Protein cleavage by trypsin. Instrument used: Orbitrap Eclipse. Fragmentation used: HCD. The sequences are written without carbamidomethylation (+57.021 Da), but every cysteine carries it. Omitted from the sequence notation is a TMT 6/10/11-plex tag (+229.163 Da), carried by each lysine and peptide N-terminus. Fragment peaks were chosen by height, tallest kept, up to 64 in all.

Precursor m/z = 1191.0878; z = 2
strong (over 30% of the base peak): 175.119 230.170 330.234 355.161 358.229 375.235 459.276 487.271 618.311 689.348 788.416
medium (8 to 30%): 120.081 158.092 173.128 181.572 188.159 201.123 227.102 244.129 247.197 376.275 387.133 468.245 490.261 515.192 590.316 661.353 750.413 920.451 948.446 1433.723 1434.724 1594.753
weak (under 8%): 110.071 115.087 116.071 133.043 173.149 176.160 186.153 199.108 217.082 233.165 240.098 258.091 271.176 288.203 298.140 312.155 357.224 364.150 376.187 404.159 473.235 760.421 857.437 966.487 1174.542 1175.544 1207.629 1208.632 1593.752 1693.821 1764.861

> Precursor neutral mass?
2380.161 Da, from (m/z − 1.00728) × 2.

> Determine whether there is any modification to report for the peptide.
None.

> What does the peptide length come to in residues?
The peptide has 18 residues.

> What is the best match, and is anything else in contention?
QEMAVCPEQLSEFLDSLR (secure, 99%)

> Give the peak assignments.
175.12 y(1), 288.20 y(2), 375.24 y(3), 490.26 y(4), 750.41 y(6), 966.49 y(8), 1207.63 y(10), 1433.72 y(12), 1593.75 y(13), 358.23 b(1), 487.27 b(2), 618.31 b(3), 689.35 b(4), 788.42 b(5), 948.45 b(6), 1174.54 b(8), 158.09 y(1)-NH3, 271.18 y(2)-NH3, 357.22 y(3)-H2O, 473.24 y(4)-NH3, 330.23 a(1), 459.28 a(2), 590.32 a(3), 661.35 a(4), 760.42 a(5), 920.45 a(6), 173.13 internal LS-CO, 199.11 internal PE-CO, 201.12 internal LS, 217.08 internal SE, 227.10 internal PE, 258.09 internal CP, 355.16 internal PEQ, 364.15 internal SEF, 376.19 internal FLD, 387.13 internal CPE, 468.25 internal PEQL, 515.19 internal CPEQ, 120.08 F immonium, 133.04 C(cam) immonium, 230.17 tag ion, 1175.54 b(8) isotope, 1208.63 y(10) isotope, 1434.72 y(12) isotope

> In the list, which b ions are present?
b1, b2, b3, b4, b5, b6 and b8.